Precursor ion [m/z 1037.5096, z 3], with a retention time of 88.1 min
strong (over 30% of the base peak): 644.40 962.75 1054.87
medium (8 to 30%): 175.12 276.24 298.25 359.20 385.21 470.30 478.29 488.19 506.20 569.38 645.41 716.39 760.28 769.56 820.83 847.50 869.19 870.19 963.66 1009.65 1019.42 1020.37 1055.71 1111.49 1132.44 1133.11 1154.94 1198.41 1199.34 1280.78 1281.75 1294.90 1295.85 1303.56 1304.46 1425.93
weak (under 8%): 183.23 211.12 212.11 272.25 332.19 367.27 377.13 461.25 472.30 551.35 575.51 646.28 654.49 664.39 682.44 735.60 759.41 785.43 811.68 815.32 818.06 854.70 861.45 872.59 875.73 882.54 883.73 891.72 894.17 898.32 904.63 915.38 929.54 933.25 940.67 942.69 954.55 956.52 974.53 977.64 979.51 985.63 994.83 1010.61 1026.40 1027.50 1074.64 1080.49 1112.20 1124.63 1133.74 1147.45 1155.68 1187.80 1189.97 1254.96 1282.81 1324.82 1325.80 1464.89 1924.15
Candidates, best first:
  SSSDEPLSSLALPSVSQTSLDHLDPGVDTR: 99%
Modified residues: none
Elemental formula: C130H212N36O52
Calculated monoisotopic mass: 3109.5051 Da
Precursor mass error: +0.6 ppm
Intensity explained: 48%
Backbone bonds with an ion: 16 of 29
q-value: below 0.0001
Taxon: Toxoplasma gondii
Precursor neutral mass: 3109.507 Da
Residues whose order the peaks leave open: S1-D4, S9-L10, P13-V15, S16-T18, S19-L20, P25-D28, T29-R30
Peak assignments:
y2: 276.24
y6: 644.40
y7: 759.41
y8: 872.59
y9: 1009.65
y10: 1124.63
y12: 1324.82
y15++: 820.83
y18: 1924.15
y18++: 962.75
y19++: 1019.42
y20++: 1054.87
y22++: 1154.94
y23++: 1198.41
y24++: 1254.96
y25++: 1303.56
y25+++: 869.19
b4: 377.13
b5: 506.20
b7: 716.39
b11: 1074.64
b12: 1187.80
b18++: 894.17
y4-H2O: 472.30
b4-H2O: 359.20
b5-H2O: 488.19
b8-H2O: 785.43
a5: 478.29
y1 or b2: 175.12
y6 isotope: 645.41
y12 isotope: 1325.80

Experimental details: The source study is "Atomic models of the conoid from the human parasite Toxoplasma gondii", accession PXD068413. Sample: Toxoplasma gondii. enzyme=trypsin. Analysis was carried out on Orbitrap Eclipse. Fragment masses are of low resolution, good to about 0.5 m/z.